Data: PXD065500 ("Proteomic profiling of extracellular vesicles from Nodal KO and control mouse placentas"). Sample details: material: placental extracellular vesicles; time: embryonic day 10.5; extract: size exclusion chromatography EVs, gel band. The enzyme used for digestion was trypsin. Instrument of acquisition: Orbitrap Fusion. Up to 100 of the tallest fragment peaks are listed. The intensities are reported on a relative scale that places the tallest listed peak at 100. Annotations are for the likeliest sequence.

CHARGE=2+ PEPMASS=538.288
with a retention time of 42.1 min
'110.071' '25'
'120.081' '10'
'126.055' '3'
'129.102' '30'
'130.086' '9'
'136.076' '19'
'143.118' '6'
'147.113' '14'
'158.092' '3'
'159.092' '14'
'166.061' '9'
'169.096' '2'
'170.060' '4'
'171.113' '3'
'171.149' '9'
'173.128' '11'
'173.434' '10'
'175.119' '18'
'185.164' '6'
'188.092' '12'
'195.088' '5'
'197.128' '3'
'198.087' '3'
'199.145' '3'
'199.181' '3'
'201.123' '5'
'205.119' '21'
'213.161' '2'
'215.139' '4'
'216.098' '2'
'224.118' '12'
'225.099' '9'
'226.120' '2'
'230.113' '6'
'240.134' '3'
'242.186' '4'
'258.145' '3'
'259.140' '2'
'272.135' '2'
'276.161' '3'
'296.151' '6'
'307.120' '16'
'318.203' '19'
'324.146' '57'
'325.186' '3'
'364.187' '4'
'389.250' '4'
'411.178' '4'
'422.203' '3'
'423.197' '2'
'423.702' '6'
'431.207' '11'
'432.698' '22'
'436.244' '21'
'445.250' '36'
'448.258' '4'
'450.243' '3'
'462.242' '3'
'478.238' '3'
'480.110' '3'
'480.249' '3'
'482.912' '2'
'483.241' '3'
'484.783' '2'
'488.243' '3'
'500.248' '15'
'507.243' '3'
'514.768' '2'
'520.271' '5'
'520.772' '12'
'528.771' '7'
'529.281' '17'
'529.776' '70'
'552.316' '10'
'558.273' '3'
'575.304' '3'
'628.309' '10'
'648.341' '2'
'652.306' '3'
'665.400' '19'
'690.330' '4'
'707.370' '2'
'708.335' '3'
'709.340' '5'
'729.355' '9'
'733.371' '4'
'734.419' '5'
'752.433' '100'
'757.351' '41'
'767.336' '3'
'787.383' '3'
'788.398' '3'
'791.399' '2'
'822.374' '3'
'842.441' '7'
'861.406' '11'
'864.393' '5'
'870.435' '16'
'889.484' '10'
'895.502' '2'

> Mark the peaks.
y1 +R: 175.119
y3 +IT: 389.250
y4 +Y: 552.316
y5 +I: 665.400
y6 +S: 752.433
y7 +H: 889.484
y7^2: 445.250
b2 +WH: 324.146
b3 +S: 411.178
y1-17: 158.092
y2-17: 259.140
y6-18: 734.419
y7-18^2: 436.244
a2: 296.151
p-18^2: 529.281
p-17^2: 529.776
internal SI-28: 173.128
internal IT-18: 197.128
internal SI: 201.123
internal IT: 215.139
internal HS: 225.099
internal SIY: 364.187
immonium H: 110.071
immonium Y: 136.076
immonium W: 159.092

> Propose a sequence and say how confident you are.
  WHSIYITR | near certain

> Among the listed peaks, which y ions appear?
y1, y3, y4, y5, y6 and y7.

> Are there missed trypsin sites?
Count: 0.